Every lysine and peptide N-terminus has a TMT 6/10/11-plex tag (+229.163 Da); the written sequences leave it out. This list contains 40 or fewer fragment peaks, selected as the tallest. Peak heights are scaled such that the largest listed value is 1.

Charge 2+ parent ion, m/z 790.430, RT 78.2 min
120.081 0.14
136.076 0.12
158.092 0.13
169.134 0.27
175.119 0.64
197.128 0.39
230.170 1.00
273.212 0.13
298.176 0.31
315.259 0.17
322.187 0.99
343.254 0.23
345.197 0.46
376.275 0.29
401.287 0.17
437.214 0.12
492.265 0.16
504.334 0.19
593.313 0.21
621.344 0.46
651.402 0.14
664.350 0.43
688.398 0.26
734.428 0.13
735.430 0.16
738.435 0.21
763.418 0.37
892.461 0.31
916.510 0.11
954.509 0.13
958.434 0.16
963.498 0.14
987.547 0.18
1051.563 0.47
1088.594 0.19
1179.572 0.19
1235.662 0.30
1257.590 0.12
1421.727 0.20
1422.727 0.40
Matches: {"DFTAVEASELIR": "99%"}
Modified residues: only the fixed ones
Bonds covered: 9 of 11
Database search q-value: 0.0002
Protein: Proteasome subunit beta type-4 (Prosbeta7, Q9VNA5)
Protein's organism: Drosophila melanogaster
Peak annotations: 175.119: y1, 401.287: y3, 688.398: y6, 916.510: y8, 987.547: y9, 1088.594: y10, 1235.662: y11, 345.197: b1, 492.265: b2, 593.313: b3, 664.350: b4, 763.418: b5, 892.461: b6, 963.498: b7, 1179.572: b9, 158.092: y1-17, 120.081: immonium F, 230.170: tag ion

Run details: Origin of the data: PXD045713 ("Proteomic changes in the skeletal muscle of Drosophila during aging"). Sample origin: Drosophila melanogaster. Experimental condition: run type: fraction series; strain: w1118; material: thorax (skeletal muscle), male; mixed conditions: age 1 week and 8 weeks; fraction: 11. Protease for the digest: trypsin. Spectra were acquired by HCD fragmentation; the instrument was Orbitrap Fusion.